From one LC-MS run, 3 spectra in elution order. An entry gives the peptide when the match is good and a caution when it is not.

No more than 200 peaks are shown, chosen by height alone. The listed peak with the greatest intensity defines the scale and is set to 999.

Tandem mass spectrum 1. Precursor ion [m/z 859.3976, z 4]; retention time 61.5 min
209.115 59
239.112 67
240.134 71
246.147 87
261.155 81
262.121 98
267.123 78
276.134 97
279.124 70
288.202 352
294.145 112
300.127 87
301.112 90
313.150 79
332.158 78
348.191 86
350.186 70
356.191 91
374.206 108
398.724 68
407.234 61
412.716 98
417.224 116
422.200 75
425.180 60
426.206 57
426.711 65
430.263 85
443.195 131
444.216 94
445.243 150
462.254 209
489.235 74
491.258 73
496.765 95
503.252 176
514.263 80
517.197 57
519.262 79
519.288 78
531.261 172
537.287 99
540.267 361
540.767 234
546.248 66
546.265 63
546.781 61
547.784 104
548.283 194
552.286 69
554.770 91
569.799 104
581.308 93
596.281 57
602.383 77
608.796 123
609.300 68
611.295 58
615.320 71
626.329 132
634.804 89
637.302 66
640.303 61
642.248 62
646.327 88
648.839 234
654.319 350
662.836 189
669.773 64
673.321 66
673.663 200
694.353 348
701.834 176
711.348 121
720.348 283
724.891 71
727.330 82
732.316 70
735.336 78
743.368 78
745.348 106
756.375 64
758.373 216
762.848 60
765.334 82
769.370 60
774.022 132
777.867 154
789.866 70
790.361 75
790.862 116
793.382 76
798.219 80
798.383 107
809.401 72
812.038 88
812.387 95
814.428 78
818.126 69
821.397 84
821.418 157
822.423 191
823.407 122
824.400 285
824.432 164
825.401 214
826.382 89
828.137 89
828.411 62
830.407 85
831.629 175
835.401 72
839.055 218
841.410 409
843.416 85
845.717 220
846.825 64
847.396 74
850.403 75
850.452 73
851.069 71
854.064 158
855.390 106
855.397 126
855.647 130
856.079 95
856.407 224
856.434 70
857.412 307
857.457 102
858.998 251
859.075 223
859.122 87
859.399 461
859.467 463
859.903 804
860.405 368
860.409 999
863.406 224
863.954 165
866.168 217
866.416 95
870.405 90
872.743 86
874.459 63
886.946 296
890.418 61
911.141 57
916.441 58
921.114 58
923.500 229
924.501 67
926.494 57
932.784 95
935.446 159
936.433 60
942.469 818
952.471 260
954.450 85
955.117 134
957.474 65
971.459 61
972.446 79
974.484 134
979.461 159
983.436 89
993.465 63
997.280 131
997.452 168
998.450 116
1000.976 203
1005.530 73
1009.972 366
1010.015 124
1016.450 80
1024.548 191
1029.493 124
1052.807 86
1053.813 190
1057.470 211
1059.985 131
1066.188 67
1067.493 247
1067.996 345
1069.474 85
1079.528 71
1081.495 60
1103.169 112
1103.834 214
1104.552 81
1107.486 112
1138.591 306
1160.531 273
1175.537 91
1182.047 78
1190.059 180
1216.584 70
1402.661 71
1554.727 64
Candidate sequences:
  YPIEH[Oxidation]GVVSNWDDMEKIWHHTFYNELR isolated at M+3 (confidence 75%)
  YP[Oxidation]IEHGVVSNWDDMEKIWHHTFYNELR isolated at M+3 (confidence 5%)
Ion assignments (best match): 288.202 -> y2 | 694.353 -> y5 | 841.410 -> y6 | 942.469 -> y7 | 1079.528 -> y8 | 540.267 -> y8(2+) | 1216.584 -> y9 | 608.796 -> y9(2+) | 1402.661 -> y10 | 701.834 -> y10(2+) | 758.373 -> y11(2+) | 822.423 -> y12(2+) | 886.946 -> y13(2+) | 952.471 -> y14(2+) | 1009.972 -> y15(2+) | 673.663 -> y15(3+) | 1067.493 -> y16(2+) | 1160.531 -> y17(2+) | 774.022 -> y17(3+) | 812.038 -> y18(3+) | 374.206 -> b3 | 503.252 -> b4 | 812.387 -> b7 | 514.263 -> y4-17 | 823.407 -> y6-18 | 824.400 -> y6-17 | 531.261 -> y8-18(2+) | 1000.976 -> y15-18(2+) | 356.191 -> b3-18 | 425.180 -> internal FYN | 540.767 -> y8(2+) M+1 | 609.300 -> y9(2+) M+1 | 825.401 -> y6-17 M+1 | 1067.996 -> y16(2+) M+1

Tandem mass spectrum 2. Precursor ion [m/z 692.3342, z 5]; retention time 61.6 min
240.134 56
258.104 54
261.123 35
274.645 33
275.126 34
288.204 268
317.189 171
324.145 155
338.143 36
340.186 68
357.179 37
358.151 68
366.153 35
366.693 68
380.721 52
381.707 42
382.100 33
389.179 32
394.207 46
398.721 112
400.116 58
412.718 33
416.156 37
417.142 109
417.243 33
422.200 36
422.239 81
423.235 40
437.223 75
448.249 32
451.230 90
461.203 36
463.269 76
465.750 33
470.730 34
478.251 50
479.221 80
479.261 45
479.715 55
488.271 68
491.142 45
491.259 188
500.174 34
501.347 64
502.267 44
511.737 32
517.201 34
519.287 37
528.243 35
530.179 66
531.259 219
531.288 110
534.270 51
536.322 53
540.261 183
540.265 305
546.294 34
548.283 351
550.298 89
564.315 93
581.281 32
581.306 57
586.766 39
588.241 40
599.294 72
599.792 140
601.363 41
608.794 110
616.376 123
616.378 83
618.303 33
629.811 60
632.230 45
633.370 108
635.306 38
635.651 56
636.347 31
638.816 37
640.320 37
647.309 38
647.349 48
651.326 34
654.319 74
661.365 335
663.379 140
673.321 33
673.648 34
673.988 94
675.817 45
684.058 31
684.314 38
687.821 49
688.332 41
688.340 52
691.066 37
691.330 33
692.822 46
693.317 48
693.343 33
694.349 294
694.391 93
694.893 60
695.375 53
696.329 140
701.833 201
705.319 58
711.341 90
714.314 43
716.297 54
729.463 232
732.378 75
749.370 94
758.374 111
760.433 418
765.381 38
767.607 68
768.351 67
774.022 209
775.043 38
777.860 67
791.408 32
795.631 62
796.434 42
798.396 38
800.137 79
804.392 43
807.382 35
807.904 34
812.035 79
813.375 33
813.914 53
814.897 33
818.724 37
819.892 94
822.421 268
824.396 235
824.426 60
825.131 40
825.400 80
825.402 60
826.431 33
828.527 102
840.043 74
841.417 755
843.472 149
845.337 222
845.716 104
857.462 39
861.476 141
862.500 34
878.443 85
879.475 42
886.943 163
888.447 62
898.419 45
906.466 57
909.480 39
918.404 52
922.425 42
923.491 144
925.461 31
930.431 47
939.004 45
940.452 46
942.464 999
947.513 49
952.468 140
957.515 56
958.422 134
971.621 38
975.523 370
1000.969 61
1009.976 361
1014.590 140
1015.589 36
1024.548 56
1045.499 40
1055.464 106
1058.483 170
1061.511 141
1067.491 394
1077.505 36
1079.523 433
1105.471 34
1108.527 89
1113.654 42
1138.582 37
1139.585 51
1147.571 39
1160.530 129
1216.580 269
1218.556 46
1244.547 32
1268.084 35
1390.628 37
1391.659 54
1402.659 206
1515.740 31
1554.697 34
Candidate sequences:
  YPIEHGIVNNWDDMEKIWHHTFYNELR isolated at M+1 (confidence 95%)
PTMs: none
Elemental formula: C159H222N42O44S
Explained intensity: 42%
Residues whose order the peaks leave open: Y1-P2, I3-V8, L26-R27
Ion assignments: 288.204 -> y2 | 417.243 -> y3 | 531.288 -> y4 | 694.349 -> y5 | 841.417 -> y6 | 942.464 -> y7 | 1079.523 -> y8 | 540.265 -> y8(2+) | 1216.580 -> y9 | 608.794 -> y9(2+) | 1402.659 -> y10 | 701.833 -> y10(2+) | 1515.740 -> y11 | 758.374 -> y11(2+) | 822.421 -> y12(2+) | 886.943 -> y13(2+) | 952.468 -> y14(2+) | 635.306 -> y14(3+) | 1009.976 -> y15(2+) | 1067.491 -> y16(2+) | 1160.530 -> y17(2+) | 774.022 -> y17(3+) | 812.035 -> y18(3+) | 261.123 -> b2 | 909.480 -> b8 | 824.396 -> y6-17 | 1061.511 -> y8-18 | 531.259 -> y8-18(2+) | 599.792 -> y9-18(2+) | 749.370 -> y11-18(2+) | 813.914 -> y12-17(2+) | 1000.969 -> y15-18(2+) | 1058.483 -> y16-18(2+) | 768.351 -> b13-18(2+) | 275.126 -> internal HH | 324.145 -> internal WH | 340.186 -> internal PIE | 416.156 -> internal NWD | 461.203 -> internal WHH | 491.142 -> internal DDME | 502.267 -> internal MEKI | 647.349 -> internal PIEHGI | 825.400 -> y6-17 M+1

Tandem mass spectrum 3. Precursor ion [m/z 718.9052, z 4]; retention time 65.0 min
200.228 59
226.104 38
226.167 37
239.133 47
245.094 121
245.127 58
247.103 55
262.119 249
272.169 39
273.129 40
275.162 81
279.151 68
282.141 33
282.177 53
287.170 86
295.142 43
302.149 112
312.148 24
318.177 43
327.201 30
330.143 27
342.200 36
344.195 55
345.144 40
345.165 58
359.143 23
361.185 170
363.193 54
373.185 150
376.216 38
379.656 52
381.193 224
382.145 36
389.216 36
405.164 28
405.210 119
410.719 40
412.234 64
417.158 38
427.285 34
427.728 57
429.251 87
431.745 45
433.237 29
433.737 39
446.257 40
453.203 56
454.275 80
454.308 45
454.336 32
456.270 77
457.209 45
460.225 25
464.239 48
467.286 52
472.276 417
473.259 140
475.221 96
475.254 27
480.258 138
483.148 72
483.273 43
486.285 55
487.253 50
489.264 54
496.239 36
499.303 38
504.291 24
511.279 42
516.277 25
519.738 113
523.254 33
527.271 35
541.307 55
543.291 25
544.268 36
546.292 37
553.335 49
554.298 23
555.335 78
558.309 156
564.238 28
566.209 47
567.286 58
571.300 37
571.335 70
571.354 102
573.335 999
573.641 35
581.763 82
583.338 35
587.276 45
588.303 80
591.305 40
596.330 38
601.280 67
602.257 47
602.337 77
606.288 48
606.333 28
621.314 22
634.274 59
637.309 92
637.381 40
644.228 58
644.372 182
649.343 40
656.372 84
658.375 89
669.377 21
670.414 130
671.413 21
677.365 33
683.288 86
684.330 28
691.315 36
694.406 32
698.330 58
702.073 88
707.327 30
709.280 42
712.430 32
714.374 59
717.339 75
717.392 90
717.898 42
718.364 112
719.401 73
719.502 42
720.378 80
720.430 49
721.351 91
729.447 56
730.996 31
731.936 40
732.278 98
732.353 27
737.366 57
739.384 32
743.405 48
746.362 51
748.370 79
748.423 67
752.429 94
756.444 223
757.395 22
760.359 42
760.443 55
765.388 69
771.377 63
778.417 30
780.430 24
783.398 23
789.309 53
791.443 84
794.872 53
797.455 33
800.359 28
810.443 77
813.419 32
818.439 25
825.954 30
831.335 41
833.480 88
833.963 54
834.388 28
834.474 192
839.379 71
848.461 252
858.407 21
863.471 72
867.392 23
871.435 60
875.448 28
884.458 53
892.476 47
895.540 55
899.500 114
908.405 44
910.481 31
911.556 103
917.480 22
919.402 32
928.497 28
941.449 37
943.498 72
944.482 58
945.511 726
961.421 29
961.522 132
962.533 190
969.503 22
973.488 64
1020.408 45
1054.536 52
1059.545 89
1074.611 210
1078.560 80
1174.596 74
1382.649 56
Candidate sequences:
  KLAVN[Deamidated]LIPFPRLHFFMVGFAPLTSR (confidence 75%)
Ion assignments: 363.193 -> y3 | 573.335 -> y5 | 287.170 -> y5(2+) | 644.372 -> y6 | 791.443 -> y7 | 848.461 -> y8 | 1078.560 -> y10 | 499.303 -> b9(2+) | 245.127 -> y2-17 | 555.335 -> y5-18

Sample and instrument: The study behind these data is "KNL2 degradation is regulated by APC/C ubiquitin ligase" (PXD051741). Taxonomy: Arabidopsis thaliana. Experimental condition: extract: IgG bead affinity purification, in-gel tryptic digest. Peptides were generated by digestion with trypsin. Data were collected on maXis.